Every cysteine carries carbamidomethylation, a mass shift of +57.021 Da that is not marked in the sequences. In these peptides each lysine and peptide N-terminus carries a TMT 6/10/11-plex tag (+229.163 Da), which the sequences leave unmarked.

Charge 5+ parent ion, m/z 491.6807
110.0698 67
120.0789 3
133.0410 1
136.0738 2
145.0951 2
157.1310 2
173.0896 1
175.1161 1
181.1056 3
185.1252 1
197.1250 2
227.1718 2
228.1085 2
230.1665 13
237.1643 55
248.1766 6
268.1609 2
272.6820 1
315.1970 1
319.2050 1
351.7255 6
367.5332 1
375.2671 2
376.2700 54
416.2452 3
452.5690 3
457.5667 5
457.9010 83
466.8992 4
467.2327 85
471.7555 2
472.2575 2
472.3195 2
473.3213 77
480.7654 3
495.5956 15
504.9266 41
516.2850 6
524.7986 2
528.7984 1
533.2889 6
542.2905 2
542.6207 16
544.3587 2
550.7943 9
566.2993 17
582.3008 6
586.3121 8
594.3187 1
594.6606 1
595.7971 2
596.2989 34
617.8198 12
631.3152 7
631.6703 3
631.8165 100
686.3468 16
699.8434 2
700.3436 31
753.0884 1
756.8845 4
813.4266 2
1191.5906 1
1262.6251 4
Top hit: KDEEACAHLLAITAPK - 99%
Elemental formula: C100[13C]12H187N24[15N]3O31S
Precursor error: -10.1 ppm
Matched intensity: 74%
Protein match: Sperm-associated antigen 1 (Spag1, Q80ZX8)
Species: Mus musculus
Peak annotations:
110.0698 67 immonium H
120.0789 3 unknown
133.0410 1 immonium C(cam)
136.0738 2 unknown
145.0951 2 internal TA-CO
157.1310 2 internal LA-CO
173.0896 1 internal TA
175.1161 1 unknown
181.1056 3 unknown
185.1252 1 internal LA
197.1250 2 unknown
227.1718 2 internal LL
228.1085 2 unknown
230.1665 13 cleaved tag
237.1643 55 y2^2+
248.1766 6 unknown
268.1609 2 unknown
272.6820 1 y3^2+
315.1970 1 unknown
319.2050 1 unknown
351.7255 6 b2^2+
367.5332 1 unknown
375.2671 2 unknown
376.2700 54 y1
416.2452 3 b3^2+
452.5690 3 unknown
457.5667 5 unknown
457.9010 83 unknown
466.8992 4 unknown
467.2327 85 b8^3+
471.7555 2 unknown
472.2575 2 b4-NH3^2+
472.3195 2 unknown
473.3213 77 y2
480.7654 3 b4^2+
495.5956 15 unknown
504.9266 41 b9^3+
516.2850 6 b5^2+
524.7986 2 unknown
528.7984 1 unknown
533.2889 6 unknown
542.2905 2 unknown
542.6207 16 b10^3+
544.3587 2 y3
550.7943 9 unknown
566.2993 17 b11^3+
582.3008 6 unknown
586.3121 8 unknown
594.3187 1 unknown
594.6606 1 unknown
595.7971 2 unknown
596.2989 34 b6^2+
617.8198 12 unknown
631.3152 7 unknown
631.6703 3 unknown
631.8165 100 b7^2+
686.3468 16 unknown
699.8434 2 unknown
700.3436 31 b8^2+
753.0884 1 unknown
756.8845 4 b9^2+
813.4266 2 b10^2+
1191.5906 1 b6
1262.6251 4 b7

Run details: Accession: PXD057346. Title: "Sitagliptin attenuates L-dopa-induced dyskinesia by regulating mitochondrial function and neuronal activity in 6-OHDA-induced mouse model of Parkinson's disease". Taxon: Mus musculus. Conditions of this sample: run type: fraction series; material: striatum; mixed conditions: vehicle + L-dopa and sitagliptin + L-dopa; fraction: fraction 07. The proteins were cleaved with trypsin. Peptides were fragmented with HCD and the spectra were recorded on Orbitrap Exploris 240.